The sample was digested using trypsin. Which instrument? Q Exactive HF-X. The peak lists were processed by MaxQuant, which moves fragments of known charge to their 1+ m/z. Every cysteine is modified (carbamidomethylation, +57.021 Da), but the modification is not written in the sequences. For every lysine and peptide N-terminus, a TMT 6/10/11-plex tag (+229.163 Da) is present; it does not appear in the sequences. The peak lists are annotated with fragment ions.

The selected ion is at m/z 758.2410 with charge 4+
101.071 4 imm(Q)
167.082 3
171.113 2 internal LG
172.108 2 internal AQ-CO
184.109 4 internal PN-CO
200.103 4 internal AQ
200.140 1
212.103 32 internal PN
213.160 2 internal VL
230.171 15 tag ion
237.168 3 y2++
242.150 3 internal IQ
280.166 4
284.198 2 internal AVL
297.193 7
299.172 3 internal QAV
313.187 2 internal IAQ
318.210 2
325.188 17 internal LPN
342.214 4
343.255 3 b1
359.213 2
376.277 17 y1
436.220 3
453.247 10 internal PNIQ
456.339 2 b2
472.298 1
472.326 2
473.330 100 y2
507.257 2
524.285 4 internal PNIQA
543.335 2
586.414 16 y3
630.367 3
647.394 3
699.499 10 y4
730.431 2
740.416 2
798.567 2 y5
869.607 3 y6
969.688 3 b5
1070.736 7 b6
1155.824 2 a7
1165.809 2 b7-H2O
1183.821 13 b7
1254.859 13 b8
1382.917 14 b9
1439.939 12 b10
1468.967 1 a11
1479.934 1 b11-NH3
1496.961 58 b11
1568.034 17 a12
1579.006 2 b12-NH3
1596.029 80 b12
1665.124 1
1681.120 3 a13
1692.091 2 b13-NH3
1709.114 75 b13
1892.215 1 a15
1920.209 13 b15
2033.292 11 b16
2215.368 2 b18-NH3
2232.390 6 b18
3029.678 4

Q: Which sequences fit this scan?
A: {"LLGKVTIAQGGVLPNIQAVLLPK": 0.99}

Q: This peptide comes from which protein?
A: Histone H2A type 1-D (H2AC7, P20671), residues 97 to 119 (shared; other genes: 6).